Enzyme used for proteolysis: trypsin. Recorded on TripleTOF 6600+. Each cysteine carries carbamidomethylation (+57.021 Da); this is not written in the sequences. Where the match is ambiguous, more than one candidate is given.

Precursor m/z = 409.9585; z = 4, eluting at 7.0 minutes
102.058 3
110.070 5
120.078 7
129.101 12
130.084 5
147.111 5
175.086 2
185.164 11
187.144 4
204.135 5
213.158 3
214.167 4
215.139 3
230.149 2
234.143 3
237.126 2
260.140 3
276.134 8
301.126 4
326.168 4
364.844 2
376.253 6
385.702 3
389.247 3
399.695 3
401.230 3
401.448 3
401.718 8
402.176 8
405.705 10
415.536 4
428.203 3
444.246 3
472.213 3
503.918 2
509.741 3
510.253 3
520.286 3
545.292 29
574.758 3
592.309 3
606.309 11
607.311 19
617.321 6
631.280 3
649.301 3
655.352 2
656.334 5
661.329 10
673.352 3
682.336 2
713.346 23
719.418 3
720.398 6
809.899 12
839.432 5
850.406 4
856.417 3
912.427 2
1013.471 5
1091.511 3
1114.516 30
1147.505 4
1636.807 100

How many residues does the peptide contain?
13 residues long.

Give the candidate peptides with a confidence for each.
IRFEDHGYENTKK
Posterior probability: 99%

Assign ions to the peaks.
{"immonium H": 110.07, "immonium F": 120.08, "y(1)-H2O": 129.10, "y(1)-NH3": 130.08, "y(1)": 147.11, "y(8)^3+": 326.17, "y(3)": 376.25, "b(6)^2+": 399.70, "precursor-NH3^4+": 405.71, "b(7)^2+": 428.20, "b(8)^2+": 509.74, "b(10)^2+": 631.28, "b(5)": 661.33, "y(7)": 839.43, "y(9)": 1091.51, "b(9)": 1147.51, "precursor": 1636.81}

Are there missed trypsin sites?
2 missed: after R2 and K12.

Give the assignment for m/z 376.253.
The ion y(3) accounts for m/z 376.253: the last 3 residues (TKK), charge 1+.

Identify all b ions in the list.
b5, b6, b7, b8, b9 and b10.

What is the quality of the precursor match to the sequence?
Against the calculated m/z of 409.9574, the error is +2.7 ppm.